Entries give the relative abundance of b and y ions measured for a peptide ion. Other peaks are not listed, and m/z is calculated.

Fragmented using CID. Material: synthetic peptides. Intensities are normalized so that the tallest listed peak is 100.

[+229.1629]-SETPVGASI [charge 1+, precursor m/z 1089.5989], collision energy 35
x=871.472 y=100 (b7)
x=958.504 y=71 (b8)
x=547.292 y=68 (b3)
x=743.414 y=59 (b5)
x=800.435 y=47 (b6)
x=446.245 y=32 (b2)
x=543.314 y=14 (y6)
x=644.361 y=10 (y7)
x=317.202 y=3 (b1)

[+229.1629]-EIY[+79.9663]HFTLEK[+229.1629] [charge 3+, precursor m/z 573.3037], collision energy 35
x=426.696 y=100 (b4²⁺)
x=719.450 y=84 (y4)
x=500.231 y=83 (b5²⁺)
x=550.754 y=76 (b6²⁺)
x=505.318 y=67 (y2)
x=376.276 y=64 (y1)
x=618.402 y=64 (y3)
x=671.818 y=35 (b8²⁺)
x=852.385 y=33 (b4)
x=607.296 y=19 (b7²⁺)
x=866.518 y=12 (y5)
x=472.297 y=11 (b2)
x=715.327 y=10 (b3)
x=359.213 y=6 (b1)
x=680.349 y=6 (y8²⁺)
x=502.292 y=5 (y6²⁺)
x=433.763 y=4 (y5²⁺)
x=360.229 y=3 (y4²⁺)
x=623.807 y=3 (y7²⁺)
x=999.454 y=3 (b5)
x=188.642 y=1 (y1²⁺)
x=309.705 y=1 (y3²⁺)

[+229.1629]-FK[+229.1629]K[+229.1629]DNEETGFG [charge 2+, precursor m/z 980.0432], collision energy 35
x=789.958 y=100 (b7²⁺)
x=942.527 y=65 (b10²⁺)
x=868.993 y=61 (b9²⁺)
x=725.437 y=56 (b6²⁺)
x=840.482 y=32 (b8²⁺)
x=1206.781 y=29 (b4)
x=660.916 y=26 (b5²⁺)
x=791.927 y=9 (y10²⁺)
x=734.497 y=8 (b2)
x=1225.590 y=6 (y9)
x=1091.754 y=5 (b3)
x=1582.848 y=5 (y10)
x=753.305 y=3 (y7)
x=377.239 y=2 (b1)
x=1449.867 y=2 (b6)